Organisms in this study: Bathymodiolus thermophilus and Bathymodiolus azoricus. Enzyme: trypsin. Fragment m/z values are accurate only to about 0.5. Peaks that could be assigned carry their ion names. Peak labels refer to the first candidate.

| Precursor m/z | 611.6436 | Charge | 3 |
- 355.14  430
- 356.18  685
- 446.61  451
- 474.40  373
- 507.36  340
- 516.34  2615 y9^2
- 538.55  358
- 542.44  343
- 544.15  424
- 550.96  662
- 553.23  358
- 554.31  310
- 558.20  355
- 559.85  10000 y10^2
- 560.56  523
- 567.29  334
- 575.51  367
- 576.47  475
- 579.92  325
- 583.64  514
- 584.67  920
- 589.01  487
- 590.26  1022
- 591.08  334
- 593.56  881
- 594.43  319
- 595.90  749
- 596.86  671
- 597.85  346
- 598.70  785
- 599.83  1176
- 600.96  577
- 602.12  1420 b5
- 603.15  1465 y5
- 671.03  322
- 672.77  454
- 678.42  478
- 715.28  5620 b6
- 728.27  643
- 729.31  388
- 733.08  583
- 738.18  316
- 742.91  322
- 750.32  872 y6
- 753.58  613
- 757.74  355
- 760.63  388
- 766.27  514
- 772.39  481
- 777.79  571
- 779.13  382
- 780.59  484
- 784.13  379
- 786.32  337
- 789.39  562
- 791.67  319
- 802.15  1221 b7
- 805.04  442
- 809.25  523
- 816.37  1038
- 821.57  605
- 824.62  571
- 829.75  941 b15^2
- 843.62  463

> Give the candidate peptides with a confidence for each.
MEVELLSPIAM[+15.9949]EEGLR
Assignment confidence: 99%